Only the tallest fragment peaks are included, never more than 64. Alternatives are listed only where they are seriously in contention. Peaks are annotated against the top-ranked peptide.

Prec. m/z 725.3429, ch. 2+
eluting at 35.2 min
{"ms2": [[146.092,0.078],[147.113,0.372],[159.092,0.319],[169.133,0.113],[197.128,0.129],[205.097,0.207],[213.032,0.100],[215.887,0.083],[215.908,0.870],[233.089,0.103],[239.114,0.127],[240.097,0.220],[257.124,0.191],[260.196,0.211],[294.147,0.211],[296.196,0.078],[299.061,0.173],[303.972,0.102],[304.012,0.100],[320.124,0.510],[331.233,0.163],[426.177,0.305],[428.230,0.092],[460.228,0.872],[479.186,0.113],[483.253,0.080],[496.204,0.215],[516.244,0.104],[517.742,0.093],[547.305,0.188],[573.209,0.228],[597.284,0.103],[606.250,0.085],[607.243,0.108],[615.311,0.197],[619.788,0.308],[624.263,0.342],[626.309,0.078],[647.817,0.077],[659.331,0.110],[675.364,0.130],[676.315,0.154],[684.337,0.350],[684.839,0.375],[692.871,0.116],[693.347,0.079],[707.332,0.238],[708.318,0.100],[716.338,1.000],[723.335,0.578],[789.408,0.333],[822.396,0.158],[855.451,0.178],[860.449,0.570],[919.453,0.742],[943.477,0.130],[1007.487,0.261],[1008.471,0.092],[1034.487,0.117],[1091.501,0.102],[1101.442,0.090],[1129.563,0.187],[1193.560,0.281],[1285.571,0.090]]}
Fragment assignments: y1 at 147.11; y2 at 260.20; y3 at 331.23; y5 at 547.31; y6 at 675.36; y7 at 789.41; y8 at 860.45; y9 at 1007.49; y10 at 1193.56; y10 2+ at 597.28; b2 at 257.12; y9-CH4SO at 943.48; y10-CH4SO at 1129.56; b2-H2O at 239.11; b2-NH3 at 240.10; b3-NH3 at 426.18; b4-NH3 at 573.21; b9-H2O at 1101.44; b11-H2O at 1285.57; parent-CH4SO 2+ at 693.35; parent-H2O 2+ at 716.34; immonium W at 159.09
Peptide call: QQWM(ox)ANQSEALK, near certain, 99%
PTMs: oxidation on M4; Chemical formula: C61H96N18O21S; Calculated monoisotopic mass: 1448.6718 Da; Mass error: -0.4 ppm; Bond coverage: 9 of 11; Protein: Interferon regulatory factor 2 binding protein like (IRF2BPL, A0ABI0NYR9); Measured neutral mass: 1448.671 Da

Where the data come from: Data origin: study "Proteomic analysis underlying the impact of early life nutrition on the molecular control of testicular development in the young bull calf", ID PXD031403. This one is from Bos taurus. Experimental condition: material: testes parenchyma. Enzymatic digestion was performed using trypsin. The fragmentation method was HCD, and the measurements were made on Q Exactive.